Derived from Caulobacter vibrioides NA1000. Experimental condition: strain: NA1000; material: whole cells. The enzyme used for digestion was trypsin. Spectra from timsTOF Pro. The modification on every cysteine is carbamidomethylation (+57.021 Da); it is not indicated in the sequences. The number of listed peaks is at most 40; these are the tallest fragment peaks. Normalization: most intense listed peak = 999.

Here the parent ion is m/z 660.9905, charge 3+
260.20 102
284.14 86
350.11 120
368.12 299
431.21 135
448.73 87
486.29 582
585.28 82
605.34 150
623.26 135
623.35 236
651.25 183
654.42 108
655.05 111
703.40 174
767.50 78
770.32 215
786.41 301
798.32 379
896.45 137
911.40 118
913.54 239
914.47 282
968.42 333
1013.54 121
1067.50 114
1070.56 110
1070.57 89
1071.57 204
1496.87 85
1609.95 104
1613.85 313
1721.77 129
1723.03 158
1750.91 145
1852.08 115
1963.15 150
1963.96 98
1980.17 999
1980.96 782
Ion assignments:
260.20,y2
284.14,int(PW)
350.11,b3-H2O
368.12,b3
431.21,int(PWF)
448.73,y7-H2O++
486.29,y4
605.34,y5-H2O
623.26,a5
623.35,y5
651.25,b5
770.32,a6
786.41,y6
798.32,b6
911.40,b7
914.47,y7
968.42,b8
1013.54,y8
1067.50,b9
1070.56,y9
1613.85,y13
1721.77,b14
1750.91,y14
1980.96,precursor
Peptide call: DDHPWFIGVQYHPELK
Confidence: 99%
Chemical formula: C94H129N23O25; Monoisotopic mass: 1979.9530 Da; Error: -1.7 ppm; Matched intensity: 65%; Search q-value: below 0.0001; Taxon: Caulobacter vibrioides; Order not fixed by the main ion series: P4-W5, P13-E14, L15-K16
Probably co-isolated: KELLGIIGDKPITAAELAK (3+), giving b6 654.42, y7 703.40, b7 767.50, y9 913.54, y15 1496.87, y16 1609.95, y17 1723.03, y18 1852.08